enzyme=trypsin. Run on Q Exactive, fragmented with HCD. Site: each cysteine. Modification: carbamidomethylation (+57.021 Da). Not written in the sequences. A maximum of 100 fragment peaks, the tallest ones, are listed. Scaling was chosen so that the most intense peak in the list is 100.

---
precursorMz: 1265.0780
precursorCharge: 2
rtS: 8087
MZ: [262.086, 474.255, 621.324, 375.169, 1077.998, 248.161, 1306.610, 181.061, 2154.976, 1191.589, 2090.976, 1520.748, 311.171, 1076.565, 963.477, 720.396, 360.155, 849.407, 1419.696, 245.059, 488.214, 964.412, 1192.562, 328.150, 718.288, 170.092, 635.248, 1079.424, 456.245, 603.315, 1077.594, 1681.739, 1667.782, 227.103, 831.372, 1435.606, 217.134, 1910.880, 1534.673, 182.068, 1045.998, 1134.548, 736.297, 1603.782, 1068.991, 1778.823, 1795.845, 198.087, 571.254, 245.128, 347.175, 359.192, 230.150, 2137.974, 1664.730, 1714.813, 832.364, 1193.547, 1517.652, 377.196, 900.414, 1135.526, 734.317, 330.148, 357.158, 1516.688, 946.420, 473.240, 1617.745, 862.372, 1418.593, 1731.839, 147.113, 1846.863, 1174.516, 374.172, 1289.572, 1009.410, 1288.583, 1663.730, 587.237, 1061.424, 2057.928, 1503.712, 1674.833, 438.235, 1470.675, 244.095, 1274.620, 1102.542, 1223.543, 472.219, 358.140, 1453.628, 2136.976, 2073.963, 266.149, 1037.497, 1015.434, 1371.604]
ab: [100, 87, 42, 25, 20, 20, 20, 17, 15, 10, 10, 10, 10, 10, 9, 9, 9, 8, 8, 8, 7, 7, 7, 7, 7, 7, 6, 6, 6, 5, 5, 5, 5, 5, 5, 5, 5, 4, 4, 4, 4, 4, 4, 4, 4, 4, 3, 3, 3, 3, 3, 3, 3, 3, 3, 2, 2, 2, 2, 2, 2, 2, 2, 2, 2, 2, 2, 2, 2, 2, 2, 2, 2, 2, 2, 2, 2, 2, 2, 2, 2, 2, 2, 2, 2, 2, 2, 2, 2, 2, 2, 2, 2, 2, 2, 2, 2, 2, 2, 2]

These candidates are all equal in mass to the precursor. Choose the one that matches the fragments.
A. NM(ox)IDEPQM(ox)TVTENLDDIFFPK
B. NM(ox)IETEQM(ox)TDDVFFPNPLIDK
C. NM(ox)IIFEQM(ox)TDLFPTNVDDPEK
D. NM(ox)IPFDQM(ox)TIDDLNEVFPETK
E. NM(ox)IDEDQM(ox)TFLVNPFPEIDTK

Choice D, NM(ox)IPFDQM(ox)TIDDLNEVFPETK.

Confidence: 0.99
Peak labels: 147.11 (y1), 198.09 (b2-CH4SO), 217.13 (int PF-CO), 227.10 (int PE), 230.15 (y2-H2O), 244.10 (int DQ), 245.06 (b2-NH3), 245.13 (int PF), 248.16 (y2), 262.09 (b2), 311.17 (b3-CH4SO), 328.15 (int PET), 347.18 (a3), 357.16 (b3-H2O), 358.14 (b3-NH3), 359.19 (y3-H2O), 360.16 (int PFD), 374.17 (int FPE), 375.17 (b3), 456.25 (y4-H2O), 472.22 (b4), 473.24 (int IPFD), 474.26 (y4), 488.21 (int PFDQ), 603.32 (y5-H2O), 621.32 (y5), 635.25 (int PFDQM(ox)), 720.40 (y6), 734.32 (b6), 736.30 (int PFDQM(ox)T), 862.37 (b7), 963.48 (y8), 1009.41 (b8), 1046.00 (y18-CH4SO++), 1068.99 (y18-H2O++), 1076.57 (y9), 1078.00 (y18++), 1102.54 (y19-CH4SO++), 1134.55 (y19++), 1191.59 (y10), 1223.54 (b10), 1306.61 (y11), 1419.70 (y12), 1503.71 (y13-NH3), 1520.75 (y13), 1603.78 (y14-CH4SO), 1667.78 (y14), 1731.84 (y15-CH4SO), 1778.82 (y15-NH3), 1795.85 (y15), 1846.86 (y16-CH4SO), 1910.88 (y16), 2057.93 (y17), 2136.98 (y18-H2O), 2137.97 (y18-NH3), 2154.98 (y18)